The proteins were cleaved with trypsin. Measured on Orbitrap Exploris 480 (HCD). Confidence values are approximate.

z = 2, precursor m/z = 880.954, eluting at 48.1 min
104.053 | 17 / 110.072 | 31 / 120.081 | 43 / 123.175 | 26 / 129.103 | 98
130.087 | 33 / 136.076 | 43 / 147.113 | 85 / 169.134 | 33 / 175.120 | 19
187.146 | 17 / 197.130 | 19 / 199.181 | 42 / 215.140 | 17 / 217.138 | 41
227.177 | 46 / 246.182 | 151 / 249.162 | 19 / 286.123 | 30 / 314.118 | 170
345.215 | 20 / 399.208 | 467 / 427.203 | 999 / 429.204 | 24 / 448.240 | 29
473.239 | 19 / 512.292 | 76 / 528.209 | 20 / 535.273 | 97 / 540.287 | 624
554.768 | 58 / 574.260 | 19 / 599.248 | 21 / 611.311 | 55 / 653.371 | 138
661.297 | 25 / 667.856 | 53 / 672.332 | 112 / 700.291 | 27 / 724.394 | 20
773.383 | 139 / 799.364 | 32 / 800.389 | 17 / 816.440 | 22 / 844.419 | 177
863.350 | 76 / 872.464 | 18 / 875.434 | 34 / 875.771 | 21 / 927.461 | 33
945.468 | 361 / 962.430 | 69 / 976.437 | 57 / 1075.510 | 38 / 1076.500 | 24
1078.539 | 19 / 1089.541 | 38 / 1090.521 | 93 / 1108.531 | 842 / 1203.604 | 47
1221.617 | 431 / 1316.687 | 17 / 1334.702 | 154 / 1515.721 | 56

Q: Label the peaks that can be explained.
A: 147.113 y1, 246.182 y2, 448.240 y4, 535.273 y5, 672.332 y6, 773.383 y7, 844.419 y8, 945.468 y9, 473.239 y9^2, 1108.531 y10, 554.768 y10^2, 1221.617 y11, 611.311 y11^2, 1334.702 y12, 667.856 y12^2, 724.394 y13^2, 314.118 b3, 427.203 b4, 540.287 b5, 653.371 b6, 816.440 b7, 1515.721 b14, 129.103 y1-H2O, 130.087 y1-NH3, 927.461 y9-H2O, 1090.521 y10-H2O, 1203.604 y11-H2O, 1316.687 y12-H2O, 286.123 a3, 399.208 a4, 512.292 a5, 199.181 LL-CO internal, 227.177 LL internal, 104.053 Imm-M, 110.072 Imm-H, 136.076 Imm-Y

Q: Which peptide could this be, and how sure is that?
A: {"[-17.0265]-QMALLIYTATHSSDVK": "99%"}

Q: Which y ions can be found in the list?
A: y1, y2, y4, y5, y6, y7, y8, y9, y10, y11, y12 and y13.

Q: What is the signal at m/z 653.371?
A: Peak m/z 653.371 -> b6: the first 6 residues (QMALLI), charge 1+.

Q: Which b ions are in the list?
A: b3, b4, b5, b6, b7 and b14.

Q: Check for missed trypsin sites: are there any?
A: It has none.